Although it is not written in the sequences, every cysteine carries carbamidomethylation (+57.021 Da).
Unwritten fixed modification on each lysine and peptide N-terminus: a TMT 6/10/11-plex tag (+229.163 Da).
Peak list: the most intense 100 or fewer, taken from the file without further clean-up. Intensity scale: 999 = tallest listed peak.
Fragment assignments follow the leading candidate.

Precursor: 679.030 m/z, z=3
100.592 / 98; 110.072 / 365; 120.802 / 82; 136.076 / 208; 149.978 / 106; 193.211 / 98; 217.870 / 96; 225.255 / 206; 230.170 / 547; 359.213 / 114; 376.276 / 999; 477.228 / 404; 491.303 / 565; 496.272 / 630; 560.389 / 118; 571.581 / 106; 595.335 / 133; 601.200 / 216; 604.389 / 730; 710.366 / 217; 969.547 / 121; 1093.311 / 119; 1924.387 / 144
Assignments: {"110.072": "immonium H", "136.076": "immonium Y", "230.170": "whole tag", "359.213": "b1", "376.276": "y1", "477.228": "b6^2+", "491.303": "y2", "496.272": "b2", "595.335": "b3", "604.389": "y3", "710.366": "b4", "969.547": "y6"}
ID: EHVDQDLTTYLDK, near certain, 99%
Calculated monoisotopic mass: 2034.0675 Da; Intensity explained: 78%; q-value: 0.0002; Specificity: one end was not made by the enzyme

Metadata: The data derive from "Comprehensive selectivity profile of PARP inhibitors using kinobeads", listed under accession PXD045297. Sample source (organism): Homo sapiens. Recorded for this sample: material: lysate mix of HEK293, K-562, HepG2 cells and placenta; method: kinobeads pull-down, TMT labelled. Digested with trypsin.